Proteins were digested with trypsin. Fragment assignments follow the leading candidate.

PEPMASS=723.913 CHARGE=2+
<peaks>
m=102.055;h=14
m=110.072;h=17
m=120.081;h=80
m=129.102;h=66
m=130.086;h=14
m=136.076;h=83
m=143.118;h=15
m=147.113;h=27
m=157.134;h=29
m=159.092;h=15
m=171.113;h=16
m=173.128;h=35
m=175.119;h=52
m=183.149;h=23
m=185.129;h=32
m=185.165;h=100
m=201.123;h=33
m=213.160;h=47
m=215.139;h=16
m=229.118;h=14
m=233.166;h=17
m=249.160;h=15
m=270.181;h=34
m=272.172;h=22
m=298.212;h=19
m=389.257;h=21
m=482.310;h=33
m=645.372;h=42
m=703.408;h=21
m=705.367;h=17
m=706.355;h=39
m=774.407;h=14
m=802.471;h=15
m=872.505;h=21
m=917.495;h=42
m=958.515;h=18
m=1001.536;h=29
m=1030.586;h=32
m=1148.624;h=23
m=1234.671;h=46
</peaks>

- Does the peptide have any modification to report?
  No modification to report.

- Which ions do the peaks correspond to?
  102.055,immonium E
120.081,immonium F
129.102,y(1)-H2O
130.086,y(1)-NH3
143.118,internal-IG-CO
147.113,y(1)
157.134,internal-LA-CO
171.113,internal-IG
185.129,internal-LA
185.165,a(2)
201.123,y(2)-NH3
213.160,b(2)
229.118,internal-ID
270.181,b(3)
645.372,b(6)
703.408,y(7)
802.471,y(8)
917.495,y(9)
1030.586,y(10)
1234.671,y(12)

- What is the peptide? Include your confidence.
  VIGFIDVATAELAK - 99%

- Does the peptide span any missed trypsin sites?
  None were missed.

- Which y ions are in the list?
  y1, y7, y8, y9, y10 and y12.